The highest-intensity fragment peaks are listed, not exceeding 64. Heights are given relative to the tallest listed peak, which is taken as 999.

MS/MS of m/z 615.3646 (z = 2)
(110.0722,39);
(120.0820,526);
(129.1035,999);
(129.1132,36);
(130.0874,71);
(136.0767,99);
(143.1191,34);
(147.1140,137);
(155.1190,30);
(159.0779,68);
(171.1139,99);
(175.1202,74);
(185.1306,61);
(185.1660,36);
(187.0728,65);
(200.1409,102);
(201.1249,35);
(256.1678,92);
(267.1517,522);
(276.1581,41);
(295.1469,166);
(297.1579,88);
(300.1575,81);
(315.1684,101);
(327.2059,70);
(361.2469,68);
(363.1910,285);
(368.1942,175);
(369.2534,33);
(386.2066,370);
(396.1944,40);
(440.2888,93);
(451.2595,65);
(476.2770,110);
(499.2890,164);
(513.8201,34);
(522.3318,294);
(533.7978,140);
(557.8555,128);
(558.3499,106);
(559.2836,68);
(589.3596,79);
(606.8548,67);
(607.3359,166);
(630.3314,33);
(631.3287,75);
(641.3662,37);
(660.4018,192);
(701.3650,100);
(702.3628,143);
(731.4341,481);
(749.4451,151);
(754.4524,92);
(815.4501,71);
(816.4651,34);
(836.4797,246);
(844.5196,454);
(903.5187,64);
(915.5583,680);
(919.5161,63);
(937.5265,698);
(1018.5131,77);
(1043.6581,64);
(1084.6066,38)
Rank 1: DAKAIAALISEK (prob. 99%)
Modifications: none
Calculated monoisotopic mass: 1228.7027 Da
Error: +9.7 ppm
Matched intensity: 58%
Bond coverage: 11 of 11
Measured neutral mass: 1228.715 Da
Fragment matches: 147.1140 is y(1); 276.1581 is y(2); 363.1910 is y(3); 476.2770 is y(4); 589.3596 is y(5); 660.4018 is y(6); 731.4341 is y(7); 844.5196 is y(8); 915.5583 is y(9); 1043.6581 is y(10); 522.3318 is y(10) 2+; 557.8555 is y(11) 2+; 187.0728 is b(2); 315.1684 is b(3); 386.2066 is b(4); 499.2890 is b(5); 641.3662 is b(7); 754.4524 is b(8); 129.1035 is y(1)-H2O; 130.0874 is y(1)-NH3; 513.8201 is y(10)-NH3 2+; 297.1579 is b(3)-H2O; 368.1942 is b(4)-H2O; 533.7978 is b(11)-NH3 2+; 159.0779 is a(2); 606.8548 is parent-NH3 2+; 185.1306 is AI internal; 200.1409 is AK internal; 201.1249 is IS internal; 256.1678 is AIA internal; 327.2059 is AIAA internal; 369.2534 is IAAL internal

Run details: Species: Homo sapiens. The proteins had been digested by trypsin. Ions fragmented via HCD.